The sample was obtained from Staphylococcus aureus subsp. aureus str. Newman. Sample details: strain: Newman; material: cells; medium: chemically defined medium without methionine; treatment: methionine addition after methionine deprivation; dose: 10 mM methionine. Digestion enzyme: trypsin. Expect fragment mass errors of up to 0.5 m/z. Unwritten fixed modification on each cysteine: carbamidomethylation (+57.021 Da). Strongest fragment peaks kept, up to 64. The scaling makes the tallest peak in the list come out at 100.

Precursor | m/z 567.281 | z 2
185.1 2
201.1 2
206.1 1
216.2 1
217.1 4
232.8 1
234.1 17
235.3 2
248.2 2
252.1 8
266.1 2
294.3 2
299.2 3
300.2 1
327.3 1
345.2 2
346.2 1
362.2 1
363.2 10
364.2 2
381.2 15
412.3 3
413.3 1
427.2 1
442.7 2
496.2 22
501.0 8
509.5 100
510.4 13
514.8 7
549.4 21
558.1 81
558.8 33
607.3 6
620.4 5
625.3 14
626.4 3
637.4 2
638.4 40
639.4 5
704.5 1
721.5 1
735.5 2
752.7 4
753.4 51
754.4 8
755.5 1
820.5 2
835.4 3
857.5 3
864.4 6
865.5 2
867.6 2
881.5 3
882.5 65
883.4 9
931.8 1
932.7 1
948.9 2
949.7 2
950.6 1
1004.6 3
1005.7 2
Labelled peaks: y2 +NR(+10) (299.2), y3 +L (412.3), y4 +P (509.5), y5 +E (638.4), y6 +D (753.4), y7 +E (882.5), b2 +DK(+8) (252.1), b3 +E (381.2), b4 +D (496.2), b5 +E (625.3), b7 +PL (835.4), y5-H2O (620.4), y7-H2O (864.4), b2-H2O (234.1), b3-H2O (363.2), b5-H2O (607.3), prec-H2O++ (558.1), y4 iso1 (510.4), b5 iso1 (626.4), y5 iso1 (639.4), y6 iso1 (754.4), y7 iso1 (883.4)
Leading candidate: DK(+8)EDEPLNR(+10)
Posterior probability: 0.99
Close rivals: none in contention
PTMs: a heavy SILAC label on K2 and a heavy SILAC label on R9 | Chemical formula: C33[13C]12H74N8[15N]6O19 | Calculated mass: 1132.5479 Da | Share of listed intensity explained: 78% | Bond coverage: 6 of 8 | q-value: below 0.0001 | Protein match: 6-phosphogluconate dehydrogenase, decarboxylating (NWMN_2201, A0A0H3KID5) | Protein's organism: Staphylococcus aureus | Precursor neutral mass: 1132.547 Da